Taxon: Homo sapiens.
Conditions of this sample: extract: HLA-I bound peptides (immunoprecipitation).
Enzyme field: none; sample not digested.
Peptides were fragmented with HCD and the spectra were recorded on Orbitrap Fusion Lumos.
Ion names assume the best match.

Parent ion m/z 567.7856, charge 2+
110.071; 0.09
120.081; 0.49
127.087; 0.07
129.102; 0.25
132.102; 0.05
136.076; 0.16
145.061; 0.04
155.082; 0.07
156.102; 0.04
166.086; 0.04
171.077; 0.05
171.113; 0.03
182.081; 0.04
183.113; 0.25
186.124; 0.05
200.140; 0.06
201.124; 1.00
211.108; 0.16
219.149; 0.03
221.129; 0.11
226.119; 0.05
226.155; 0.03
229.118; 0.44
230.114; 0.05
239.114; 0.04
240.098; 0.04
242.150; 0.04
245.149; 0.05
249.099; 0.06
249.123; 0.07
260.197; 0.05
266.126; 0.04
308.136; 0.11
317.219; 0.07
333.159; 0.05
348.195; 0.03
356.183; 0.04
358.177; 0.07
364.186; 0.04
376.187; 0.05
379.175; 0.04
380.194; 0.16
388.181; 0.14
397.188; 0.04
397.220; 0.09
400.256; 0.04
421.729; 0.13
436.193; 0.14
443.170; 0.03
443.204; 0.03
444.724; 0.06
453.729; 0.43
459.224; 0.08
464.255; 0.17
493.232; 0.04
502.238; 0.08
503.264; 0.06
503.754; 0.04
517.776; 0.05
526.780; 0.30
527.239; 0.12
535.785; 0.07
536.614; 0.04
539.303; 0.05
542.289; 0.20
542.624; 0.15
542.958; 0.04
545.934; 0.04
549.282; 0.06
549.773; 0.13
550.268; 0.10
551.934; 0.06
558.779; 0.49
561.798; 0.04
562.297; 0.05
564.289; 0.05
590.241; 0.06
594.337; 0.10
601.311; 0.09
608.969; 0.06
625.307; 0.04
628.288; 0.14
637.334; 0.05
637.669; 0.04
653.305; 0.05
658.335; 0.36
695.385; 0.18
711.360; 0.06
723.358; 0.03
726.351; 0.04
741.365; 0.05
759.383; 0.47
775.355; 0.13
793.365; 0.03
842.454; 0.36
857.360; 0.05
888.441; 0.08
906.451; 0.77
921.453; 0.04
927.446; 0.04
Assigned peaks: 132.102 -> y1+ +L; 260.197 -> y2+ +K; 317.219 -> y3+ +G; 464.255 -> y4+ +M(ox); 601.311 -> y5+ +H; 658.335 -> y6+ +G; 759.383 -> y7+ +T; 380.194 -> y7++; 906.451 -> y8+ +F; 453.729 -> y8++; 503.264 -> y9++ +V; 229.118 -> b2+ +EV; 376.187 -> b3+ +F; 502.238 -> b9++; 400.256 -> y4-CH4SO+; 594.337 -> y6-CH4SO+; 695.385 -> y7-CH4SO+; 741.365 -> y7-H2O+; 842.454 -> y8-CH4SO+; 888.441 -> y8-H2O+; 421.729 -> y8-CH4SO++; 444.724 -> y8-H2O++; 211.108 -> b2-H2O+; 358.177 -> b3-H2O+; 459.224 -> b4-H2O+; 653.305 -> b6-H2O+; 857.360 -> b8-H2O+; 493.232 -> b9-H2O++; 201.124 -> a2+; 348.195 -> a3+; 535.785 -> precursor-CH4SO++; 558.779 -> precursor-H2O++; 186.124 -> GK internal; 221.129 -> FT-CO internal; 249.123 -> FT internal; 333.159 -> M(ox)GK internal; 443.170 -> TGHM(ox) internal; 443.204 -> FTGH internal; 110.071 -> immonium H; 120.081 -> immonium F
Peptide: EVFTGHM(ox)GKL - 0.99
Formula: C50H79N13O15S | Backbone bonds with an ion: 9 of 9 | Protein's organism: Homo sapiens